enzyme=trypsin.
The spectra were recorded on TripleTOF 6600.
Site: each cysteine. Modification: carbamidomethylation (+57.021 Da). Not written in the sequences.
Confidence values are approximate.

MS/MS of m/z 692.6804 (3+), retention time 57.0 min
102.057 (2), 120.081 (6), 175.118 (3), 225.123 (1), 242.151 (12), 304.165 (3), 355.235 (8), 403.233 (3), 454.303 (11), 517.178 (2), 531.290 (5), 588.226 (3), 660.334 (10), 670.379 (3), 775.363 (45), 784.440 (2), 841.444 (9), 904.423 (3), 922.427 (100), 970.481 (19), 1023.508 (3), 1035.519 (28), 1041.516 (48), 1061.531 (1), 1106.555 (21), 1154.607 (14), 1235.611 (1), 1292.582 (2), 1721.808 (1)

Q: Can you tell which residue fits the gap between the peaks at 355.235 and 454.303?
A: The spacing comes out at 99.068. That corresponds to valine (V), residue mass 99.068.

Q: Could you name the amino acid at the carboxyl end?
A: Arginine (R)

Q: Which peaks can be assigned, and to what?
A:
175.118,y(1)
304.165,y(2)
403.233,y(3)
531.290,y(4)
660.334,y(5)
775.363,y(6)
922.427,y(7)
1035.519,y(8)
1106.555,y(9)
1235.611,y(10)
1721.808,y(15)
242.151,b(2)
355.235,b(3)
454.303,b(4)
670.379,b(6)
841.444,b(8)
970.481,b(9)
1041.516,b(10)
1154.607,b(11)
904.423,y(7)-H2O
225.123,b(2)-NH3
1023.508,b(10)-H2O
102.057,Imm-E
120.081,Imm-F

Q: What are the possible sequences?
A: IQIVSENGEAIFDEQVER
Probability: 99%